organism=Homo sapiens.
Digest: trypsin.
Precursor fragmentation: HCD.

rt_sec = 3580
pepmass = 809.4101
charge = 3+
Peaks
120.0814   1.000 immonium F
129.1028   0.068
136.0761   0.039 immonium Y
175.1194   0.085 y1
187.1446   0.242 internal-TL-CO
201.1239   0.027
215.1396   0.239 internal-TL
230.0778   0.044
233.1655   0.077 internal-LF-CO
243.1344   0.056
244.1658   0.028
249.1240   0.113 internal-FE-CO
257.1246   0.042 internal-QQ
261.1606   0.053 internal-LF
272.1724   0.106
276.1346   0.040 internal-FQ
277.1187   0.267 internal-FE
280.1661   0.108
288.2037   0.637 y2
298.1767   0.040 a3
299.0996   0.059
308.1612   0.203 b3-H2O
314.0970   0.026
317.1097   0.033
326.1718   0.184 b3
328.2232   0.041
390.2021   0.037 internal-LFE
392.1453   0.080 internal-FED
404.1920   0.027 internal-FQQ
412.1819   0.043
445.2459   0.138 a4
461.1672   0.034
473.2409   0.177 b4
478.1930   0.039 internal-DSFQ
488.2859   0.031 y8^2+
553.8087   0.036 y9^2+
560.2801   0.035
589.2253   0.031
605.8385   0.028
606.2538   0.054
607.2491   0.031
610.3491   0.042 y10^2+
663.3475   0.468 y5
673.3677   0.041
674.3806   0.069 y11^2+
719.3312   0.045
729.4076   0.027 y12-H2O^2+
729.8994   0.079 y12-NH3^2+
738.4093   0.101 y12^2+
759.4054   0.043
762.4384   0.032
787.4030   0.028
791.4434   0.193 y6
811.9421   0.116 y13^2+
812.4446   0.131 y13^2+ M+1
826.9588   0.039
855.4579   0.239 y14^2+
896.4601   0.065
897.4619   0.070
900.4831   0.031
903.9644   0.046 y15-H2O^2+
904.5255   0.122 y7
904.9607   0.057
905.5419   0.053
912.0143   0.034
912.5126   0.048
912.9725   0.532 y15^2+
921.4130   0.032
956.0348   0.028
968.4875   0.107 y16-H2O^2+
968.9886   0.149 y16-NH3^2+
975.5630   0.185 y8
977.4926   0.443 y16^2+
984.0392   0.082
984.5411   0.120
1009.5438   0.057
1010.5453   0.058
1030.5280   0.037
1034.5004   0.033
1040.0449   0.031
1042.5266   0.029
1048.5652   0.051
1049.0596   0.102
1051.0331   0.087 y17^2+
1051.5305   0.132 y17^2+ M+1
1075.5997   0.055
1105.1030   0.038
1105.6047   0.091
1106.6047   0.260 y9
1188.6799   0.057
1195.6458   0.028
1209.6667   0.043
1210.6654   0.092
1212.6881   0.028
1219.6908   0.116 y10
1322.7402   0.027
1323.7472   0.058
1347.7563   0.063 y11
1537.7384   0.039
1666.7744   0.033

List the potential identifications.
  [Gln->pyro-Glu]-QTLFEDSFQQIMALKPYDLR (0.99)

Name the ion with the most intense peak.
Peak at m/z 120.0814, assigned immonium F: the immonium ion of phenylalanine.

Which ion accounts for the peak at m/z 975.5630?
The ion observed at m/z 975.5630 is y8. It represents the last 8 residues (ALKPYDLR), charge 1+.

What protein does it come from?
NEDD4-like E3 ubiquitin-protein ligase WWP1 (WWP1, Q9H0M0), residues 574 to 593.